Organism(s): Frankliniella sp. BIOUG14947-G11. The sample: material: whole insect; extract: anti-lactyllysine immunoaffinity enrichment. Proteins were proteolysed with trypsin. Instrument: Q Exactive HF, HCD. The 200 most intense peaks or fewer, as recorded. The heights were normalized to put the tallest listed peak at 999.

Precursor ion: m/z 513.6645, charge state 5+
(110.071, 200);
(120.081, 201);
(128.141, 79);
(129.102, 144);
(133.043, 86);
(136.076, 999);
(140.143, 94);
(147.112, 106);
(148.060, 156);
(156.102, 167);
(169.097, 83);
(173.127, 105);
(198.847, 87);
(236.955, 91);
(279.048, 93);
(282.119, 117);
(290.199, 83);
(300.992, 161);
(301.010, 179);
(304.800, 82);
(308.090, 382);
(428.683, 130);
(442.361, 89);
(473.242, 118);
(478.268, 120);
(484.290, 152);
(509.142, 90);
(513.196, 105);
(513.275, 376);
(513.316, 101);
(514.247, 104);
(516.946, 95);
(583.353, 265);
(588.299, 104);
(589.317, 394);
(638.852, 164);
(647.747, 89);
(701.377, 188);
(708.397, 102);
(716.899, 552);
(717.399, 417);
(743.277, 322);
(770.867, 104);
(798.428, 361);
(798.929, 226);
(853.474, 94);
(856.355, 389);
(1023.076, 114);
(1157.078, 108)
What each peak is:
ion	m/z
y1	147.112
y3	484.290
y4	583.353
y9++	589.317
y10++	638.852
y12++	716.899
y12+++	478.268
y13++	798.428
b9	856.355
b9++	428.683
y1-H2O	129.102
internal GSH	282.119
imm H	110.071
imm Y	136.076
y12++ iso1	717.399
y13++ iso1	798.929
Suggested sequence: IGSHMTGGDLYGVVHENTLVK(lac)HK 0.35